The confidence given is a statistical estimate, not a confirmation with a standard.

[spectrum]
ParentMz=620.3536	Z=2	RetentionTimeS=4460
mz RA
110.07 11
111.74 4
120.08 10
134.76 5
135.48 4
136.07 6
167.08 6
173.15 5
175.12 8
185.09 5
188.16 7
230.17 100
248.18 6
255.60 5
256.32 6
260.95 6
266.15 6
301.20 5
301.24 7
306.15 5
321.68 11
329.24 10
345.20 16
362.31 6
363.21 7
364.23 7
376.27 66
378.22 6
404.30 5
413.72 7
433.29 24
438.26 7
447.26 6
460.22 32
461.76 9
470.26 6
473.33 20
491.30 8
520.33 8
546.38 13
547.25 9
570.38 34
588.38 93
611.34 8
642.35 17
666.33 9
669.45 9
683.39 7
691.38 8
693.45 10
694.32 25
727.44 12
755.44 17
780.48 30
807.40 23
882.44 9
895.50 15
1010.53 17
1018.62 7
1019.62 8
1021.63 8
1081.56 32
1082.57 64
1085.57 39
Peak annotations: 376.27 y1, 433.29 y2, 546.38 y3, 693.45 y4, 780.48 y5, 895.50 y6, 345.20 b1, 460.22 b2, 547.25 b3, 694.32 b4, 807.40 b5, 666.33 a4, 611.34 prec-H2O++, 120.08 immonium F, 230.17 whole tag
Rank 1: (+229.16)-DDSFLGK(+229.16)
Probability: 0.99
Lower-ranked matches: none
Modified residues: a TMT 6/10/11-plex tag on the N-terminus and a TMT 6/10/11-plex tag on K7
Elemental formula: C50[13C]8H92N10[15N]2O17
Monoisotopic mass: 1238.6912 Da
Share of listed intensity explained: 39%
Cleavages seen: 6 of 6
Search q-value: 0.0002
Protein: Parvin alpha (PARVA, A0ABI7XCZ2)

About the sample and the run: organism=Felis catus. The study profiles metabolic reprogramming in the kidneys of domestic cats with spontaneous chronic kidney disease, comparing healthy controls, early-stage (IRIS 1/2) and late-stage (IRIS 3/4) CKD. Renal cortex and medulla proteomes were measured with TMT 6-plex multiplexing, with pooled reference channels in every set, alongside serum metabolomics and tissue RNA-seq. Proteins were proteolysed with trypsin. Spectrometer: Orbitrap Fusion Lumos.